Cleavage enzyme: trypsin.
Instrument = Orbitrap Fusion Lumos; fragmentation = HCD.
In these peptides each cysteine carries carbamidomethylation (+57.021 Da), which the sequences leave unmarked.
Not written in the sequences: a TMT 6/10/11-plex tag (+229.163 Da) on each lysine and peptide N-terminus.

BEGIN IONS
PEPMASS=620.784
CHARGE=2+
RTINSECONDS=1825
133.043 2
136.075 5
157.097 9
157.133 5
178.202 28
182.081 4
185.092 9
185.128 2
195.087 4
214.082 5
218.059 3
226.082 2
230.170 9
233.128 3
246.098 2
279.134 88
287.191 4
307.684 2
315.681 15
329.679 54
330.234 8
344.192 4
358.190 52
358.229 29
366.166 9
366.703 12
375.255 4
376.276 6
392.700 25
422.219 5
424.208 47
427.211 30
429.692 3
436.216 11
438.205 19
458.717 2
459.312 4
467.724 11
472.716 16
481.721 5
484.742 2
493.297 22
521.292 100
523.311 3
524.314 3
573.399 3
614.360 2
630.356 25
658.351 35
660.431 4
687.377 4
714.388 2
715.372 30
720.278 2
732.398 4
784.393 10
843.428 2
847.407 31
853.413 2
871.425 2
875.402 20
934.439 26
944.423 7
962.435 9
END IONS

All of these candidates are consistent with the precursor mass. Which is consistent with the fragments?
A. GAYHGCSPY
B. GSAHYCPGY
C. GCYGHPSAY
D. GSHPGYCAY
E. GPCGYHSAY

The answer is A. The b and y ions that match come to 15 for A, 2 for B, 2 for C, 2 for D and 2 for E.

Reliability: 99%
Peak annotations: 182.081 -> y1, 279.134 -> y2, 366.166 -> y3, 720.278 -> y6, 287.191 -> b1, 358.229 -> b2, 521.292 -> b3, 658.351 -> b4, 329.679 -> b4(2+), 715.372 -> b5, 358.190 -> b5(2+), 875.402 -> b6, 438.205 -> b6(2+), 962.435 -> b7, 481.721 -> b7(2+), 944.423 -> b7-18, 472.716 -> b7-18(2+), 330.234 -> a2, 493.297 -> a3, 630.356 -> a4, 687.377 -> a5, 847.407 -> a6, 934.439 -> a7, 157.097 -> internal SP-28, 185.092 -> internal SP, 195.087 -> internal HG, 218.059 -> internal GC, 133.043 -> Imm-C(cam), 136.075 -> Imm-Y, 230.170 -> cleaved tag